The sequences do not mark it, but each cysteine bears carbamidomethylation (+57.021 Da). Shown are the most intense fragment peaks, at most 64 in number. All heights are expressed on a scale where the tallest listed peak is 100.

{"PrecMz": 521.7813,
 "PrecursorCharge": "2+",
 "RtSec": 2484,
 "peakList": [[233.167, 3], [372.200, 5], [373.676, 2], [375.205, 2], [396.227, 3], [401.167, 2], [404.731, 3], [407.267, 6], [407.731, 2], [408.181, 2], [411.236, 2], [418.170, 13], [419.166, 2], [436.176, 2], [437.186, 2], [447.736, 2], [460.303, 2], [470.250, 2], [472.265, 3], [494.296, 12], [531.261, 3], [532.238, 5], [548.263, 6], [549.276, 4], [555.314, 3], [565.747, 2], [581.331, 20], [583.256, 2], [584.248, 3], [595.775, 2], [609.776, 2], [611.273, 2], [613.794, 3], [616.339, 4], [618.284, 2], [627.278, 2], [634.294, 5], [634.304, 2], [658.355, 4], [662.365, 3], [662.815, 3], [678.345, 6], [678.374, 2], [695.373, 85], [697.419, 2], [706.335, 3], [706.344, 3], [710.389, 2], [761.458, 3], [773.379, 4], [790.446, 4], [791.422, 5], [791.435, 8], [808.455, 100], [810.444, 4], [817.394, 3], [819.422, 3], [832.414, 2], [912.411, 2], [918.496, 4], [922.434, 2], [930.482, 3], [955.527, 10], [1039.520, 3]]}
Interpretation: SFLNSSFIK
Certainty: very strong, 99%
Modifications: none | Mass error: -1.4 ppm | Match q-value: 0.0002 | Stretches of unproven order: F7-K9
Peak annotations:
| m/z | ion |
|---|---|
| 808.455 | y7 |
| 695.373 | y6 |
| 581.331 | y5 |
| 494.296 | y4 |
| 955.527 | y8 |
| 791.435 | y7-NH3 |
| 678.345 | y6-NH3 |
| 407.267 | y3 |
| 532.238 | b5-NH3 |
| 790.446 | y7-H2O |
| 549.276 | b5 |
| 531.261 | b5-H2O |
| 404.731 | y7++ |
| 618.284 | b6-H2O |
| 375.205 | FLN internal |

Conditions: Sample species: Chryseobacterium nematophagum. Sample conditions: material: culture supernatant (secreted proteins); genotype: wild type; time: overnight culture; extract: TCA precipitation. Enzyme used for proteolysis: trypsin. Measured on timsTOF HT.